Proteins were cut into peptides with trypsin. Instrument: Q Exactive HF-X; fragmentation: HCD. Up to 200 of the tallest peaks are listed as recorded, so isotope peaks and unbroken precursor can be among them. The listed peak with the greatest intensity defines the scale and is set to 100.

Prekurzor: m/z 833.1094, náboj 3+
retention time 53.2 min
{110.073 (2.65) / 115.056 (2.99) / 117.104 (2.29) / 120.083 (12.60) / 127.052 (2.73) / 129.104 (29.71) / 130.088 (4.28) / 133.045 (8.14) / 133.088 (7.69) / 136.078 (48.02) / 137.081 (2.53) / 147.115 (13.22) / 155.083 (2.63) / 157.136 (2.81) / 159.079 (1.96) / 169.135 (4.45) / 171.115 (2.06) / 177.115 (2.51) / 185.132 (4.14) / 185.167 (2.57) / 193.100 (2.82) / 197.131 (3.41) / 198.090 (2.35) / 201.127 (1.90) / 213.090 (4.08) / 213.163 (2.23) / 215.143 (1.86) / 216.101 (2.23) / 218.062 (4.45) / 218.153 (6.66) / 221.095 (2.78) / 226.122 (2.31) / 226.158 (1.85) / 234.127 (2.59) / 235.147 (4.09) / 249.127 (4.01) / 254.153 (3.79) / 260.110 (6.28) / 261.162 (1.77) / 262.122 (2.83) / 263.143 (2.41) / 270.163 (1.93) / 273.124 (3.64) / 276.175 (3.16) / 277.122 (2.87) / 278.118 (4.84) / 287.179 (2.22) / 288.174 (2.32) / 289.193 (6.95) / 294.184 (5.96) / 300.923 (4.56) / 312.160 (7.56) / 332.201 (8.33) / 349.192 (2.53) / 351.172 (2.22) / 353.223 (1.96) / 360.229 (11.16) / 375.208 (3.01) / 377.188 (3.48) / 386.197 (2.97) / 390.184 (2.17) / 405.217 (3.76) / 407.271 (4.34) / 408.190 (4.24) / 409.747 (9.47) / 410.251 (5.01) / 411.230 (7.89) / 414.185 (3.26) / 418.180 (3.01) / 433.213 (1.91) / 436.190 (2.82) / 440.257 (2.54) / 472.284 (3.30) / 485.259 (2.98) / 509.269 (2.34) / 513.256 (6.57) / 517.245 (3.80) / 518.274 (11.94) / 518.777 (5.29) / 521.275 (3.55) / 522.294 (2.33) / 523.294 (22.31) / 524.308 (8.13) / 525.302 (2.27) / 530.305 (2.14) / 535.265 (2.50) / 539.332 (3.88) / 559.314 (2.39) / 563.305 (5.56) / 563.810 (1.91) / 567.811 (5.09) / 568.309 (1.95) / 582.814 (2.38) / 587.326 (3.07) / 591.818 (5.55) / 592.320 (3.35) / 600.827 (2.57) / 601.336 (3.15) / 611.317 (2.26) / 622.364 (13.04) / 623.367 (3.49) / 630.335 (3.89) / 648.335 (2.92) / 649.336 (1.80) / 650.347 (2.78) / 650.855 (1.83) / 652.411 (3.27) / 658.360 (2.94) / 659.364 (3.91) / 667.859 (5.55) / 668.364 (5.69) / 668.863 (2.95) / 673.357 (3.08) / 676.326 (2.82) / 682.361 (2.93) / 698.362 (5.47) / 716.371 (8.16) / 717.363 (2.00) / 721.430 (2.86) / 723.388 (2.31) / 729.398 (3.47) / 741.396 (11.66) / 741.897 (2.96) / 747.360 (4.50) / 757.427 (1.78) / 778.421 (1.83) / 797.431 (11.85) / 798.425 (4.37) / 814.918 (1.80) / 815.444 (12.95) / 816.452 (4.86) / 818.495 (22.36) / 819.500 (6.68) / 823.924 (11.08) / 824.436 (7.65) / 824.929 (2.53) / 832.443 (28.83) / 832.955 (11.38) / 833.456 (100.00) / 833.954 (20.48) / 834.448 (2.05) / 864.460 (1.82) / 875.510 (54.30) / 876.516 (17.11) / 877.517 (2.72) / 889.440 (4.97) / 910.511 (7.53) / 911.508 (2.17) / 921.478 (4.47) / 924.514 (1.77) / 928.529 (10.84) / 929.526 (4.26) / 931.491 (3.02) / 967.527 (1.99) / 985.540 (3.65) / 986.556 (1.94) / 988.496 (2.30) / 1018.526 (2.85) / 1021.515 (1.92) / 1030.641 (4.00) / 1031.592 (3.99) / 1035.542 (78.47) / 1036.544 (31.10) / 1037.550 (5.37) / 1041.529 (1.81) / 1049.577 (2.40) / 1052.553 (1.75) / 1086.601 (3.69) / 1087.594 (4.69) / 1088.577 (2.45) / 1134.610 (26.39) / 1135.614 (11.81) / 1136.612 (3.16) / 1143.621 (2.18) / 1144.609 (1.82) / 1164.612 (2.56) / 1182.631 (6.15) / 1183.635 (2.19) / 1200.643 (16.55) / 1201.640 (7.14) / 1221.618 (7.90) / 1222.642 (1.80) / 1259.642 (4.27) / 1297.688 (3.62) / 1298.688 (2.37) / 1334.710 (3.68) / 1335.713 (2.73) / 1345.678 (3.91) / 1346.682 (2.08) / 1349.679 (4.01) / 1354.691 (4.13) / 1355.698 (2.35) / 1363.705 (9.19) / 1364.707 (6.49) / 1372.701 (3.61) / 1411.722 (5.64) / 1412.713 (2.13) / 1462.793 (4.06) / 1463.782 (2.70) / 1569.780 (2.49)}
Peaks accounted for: 147.115 (y1), 218.153 (y2), 289.193 (y3), 360.229 (y4), 523.294 (y5), 622.364 (y6), 721.430 (y7), 818.495 (y8), 409.747 (y8++), 875.510 (y9), 1035.542 (y10), 518.274 (y10++), 1134.610 (y11), 567.811 (y11++), 1297.688 (y12), 1354.691 (y13), 1411.722 (y14), 1569.780 (y16), 277.122 (b2), 405.217 (b3), 716.371 (b6), 815.444 (b7), 928.529 (b8), 985.540 (b9), 1086.601 (b10), 1143.621 (b11), 1200.643 (b12), 600.827 (b12++), 1363.705 (b13), 682.361 (b13++), 129.104 (y1-H2O), 130.088 (y1-NH3), 201.127 (y2-NH3), 698.362 (b6-H2O), 797.431 (b7-H2O), 910.511 (b8-H2O), 563.305 (b11-H2O++), 1182.631 (b12-H2O), 591.818 (b12-H2O++), 673.357 (b13-H2O++), 249.127 (a2), 1335.713 (a13), 155.083 (GP internal), 159.079 (GT internal), 169.135 (PV-CO internal), 171.115 (IG internal), 185.167 (VI-CO internal), 193.100 (GY-CO internal), 197.131 (PV internal), 198.090 (GTG-H2O internal), 213.090 (PD internal), 213.163 (VI internal), 216.101 (GTG internal), 218.062 (C[+57.0215]G internal), 221.095 (GY internal), 226.158 (KP internal), 235.147 (YV-CO internal), 254.153 (GPV internal), 260.110 (VC[+57.0215] internal), 263.143 (YV internal), 273.124 (GTGG internal), 276.175 (FK internal), 278.118 (GGY internal), 312.160 (PDV internal), 353.223 (GPVV internal), 377.188 (GGYV internal), 411.230 (PDVV internal), 414.185 (VC[+57.0215]GP internal), 440.257 (KPDV internal), 530.305 (PVVYA internal), 120.083 (Imm-F), 133.045 (Imm-C(cam)), 136.078 (Imm-Y), 137.081 (Imm-Y isotope), 410.251 (y8++ isotope), 518.777 (y10++ isotope), 563.810 (b11-H2O++ isotope), 568.309 (y11++ isotope), 592.320 (b12-H2O++ isotope), 623.367 (y6 isotope), 816.452 (b7 isotope), 819.500 (y8 isotope), 876.516 (y9 isotope), 877.517 (y9 2nd isotope), 911.508 (b8-H2O isotope), 929.526 (b8 isotope), 1036.544 (y10 isotope), 1037.550 (y10 2nd isotope), 1135.614 (y11 isotope), 1136.612 (y11 2nd isotope), 1183.635 (b12-H2O isotope), 1201.640 (b12 isotope), 1298.688 (y12 isotope), 1355.698 (y13 isotope), 1364.707 (b13 isotope), 1412.713 (y14 isotope)
Candidate sequences:
#1 EFKPDVVIGTGGYVC[+57.0215]GPVVYAAAK, confident
Modified residues: carbamidomethylation on C15
Calculated monoisotopic mass: 2496.2723 Da
Matched intensity: 61%
Measured neutral mass: 2496.306 Da
Another precursor seems to contribute: ALFLGDKGENVDLFK (2+, m/z 833.46): 185.132 (b2), 294.184 (y2), 332.201 (b3), 407.271 (y3), 864.460 (y7), 921.478 (y8), 1049.577 (y9), 1144.609 (b11), 1164.612 (y10), 1259.642 (b12), 1334.710 (y12)